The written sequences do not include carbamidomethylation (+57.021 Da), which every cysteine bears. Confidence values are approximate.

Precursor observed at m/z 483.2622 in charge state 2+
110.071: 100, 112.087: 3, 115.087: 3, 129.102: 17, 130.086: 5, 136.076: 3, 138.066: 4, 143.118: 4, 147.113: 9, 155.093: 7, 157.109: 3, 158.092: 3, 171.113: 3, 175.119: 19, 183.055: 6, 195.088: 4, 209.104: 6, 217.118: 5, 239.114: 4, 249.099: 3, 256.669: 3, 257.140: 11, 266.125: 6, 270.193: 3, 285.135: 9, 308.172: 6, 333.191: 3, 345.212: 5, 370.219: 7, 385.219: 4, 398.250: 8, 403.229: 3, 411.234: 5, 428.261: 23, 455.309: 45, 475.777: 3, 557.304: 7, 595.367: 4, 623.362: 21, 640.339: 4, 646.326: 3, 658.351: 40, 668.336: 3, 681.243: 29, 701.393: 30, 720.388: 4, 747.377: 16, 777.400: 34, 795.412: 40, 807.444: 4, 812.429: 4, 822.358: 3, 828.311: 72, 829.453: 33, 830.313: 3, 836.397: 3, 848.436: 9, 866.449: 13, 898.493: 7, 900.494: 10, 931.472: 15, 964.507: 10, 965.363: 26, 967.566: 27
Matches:
  VAHTEPGVR 0.99
Elemental formula: C41H68N14O13
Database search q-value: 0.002
Specificity: one end was not made by the enzyme
Residues the ladder does not order: P6-V8
Ions assigned: 110.07 imm. H, 658.35 y6, 795.41 y7, 777.40 y7-H2O, 428.26 y4, 175.12 y1, 866.45 y8, 848.44 y8-H2O, 557.30 y5, 308.17 b3, 411.23 y4-NH3, 143.12 a2, 640.34 y6-H2O, 158.09 y1-NH3, 112.09 imm. R-NH3, 171.11 b2, 157.11 y1-H2O

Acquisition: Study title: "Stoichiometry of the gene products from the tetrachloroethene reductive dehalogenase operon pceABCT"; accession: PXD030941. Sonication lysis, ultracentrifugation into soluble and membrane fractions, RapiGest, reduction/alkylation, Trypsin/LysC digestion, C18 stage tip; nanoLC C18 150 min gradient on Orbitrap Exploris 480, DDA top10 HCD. Digested with trypsin. The mass spectrometer was Orbitrap Exploris 480.